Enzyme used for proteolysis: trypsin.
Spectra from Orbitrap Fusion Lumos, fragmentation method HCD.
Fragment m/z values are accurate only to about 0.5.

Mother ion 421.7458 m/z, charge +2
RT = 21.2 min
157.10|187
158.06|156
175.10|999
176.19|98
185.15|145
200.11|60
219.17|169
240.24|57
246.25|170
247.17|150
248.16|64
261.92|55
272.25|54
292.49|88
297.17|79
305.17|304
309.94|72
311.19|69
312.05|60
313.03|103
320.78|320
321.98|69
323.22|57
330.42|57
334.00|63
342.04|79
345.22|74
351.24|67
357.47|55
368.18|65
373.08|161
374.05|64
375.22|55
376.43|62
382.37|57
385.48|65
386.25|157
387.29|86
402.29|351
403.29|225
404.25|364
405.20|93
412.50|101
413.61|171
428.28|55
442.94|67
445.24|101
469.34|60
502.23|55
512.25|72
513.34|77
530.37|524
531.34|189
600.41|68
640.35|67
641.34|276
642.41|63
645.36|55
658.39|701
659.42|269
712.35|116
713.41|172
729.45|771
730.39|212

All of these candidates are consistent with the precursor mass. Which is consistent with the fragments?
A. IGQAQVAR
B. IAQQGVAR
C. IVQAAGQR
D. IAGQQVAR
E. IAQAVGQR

The answer is IAQQGVAR, option B. Matched b and y ions by option: 5 for A, 9 for B, 4 for C, 6 for D and 6 for E.

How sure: 99%
Peaks accounted for: y1-18 or a2 (157.10), y1 (175.10), b2 (185.15), y2 (246.25), y3 (345.22), y4 (402.29), y5-17 (513.34), y5 (530.37), y5 isotope (531.34), y6-17 (641.34), y6-17 isotope (642.41), y6 (658.39), y6 isotope (659.42), y7 (729.45), y7 isotope (730.39)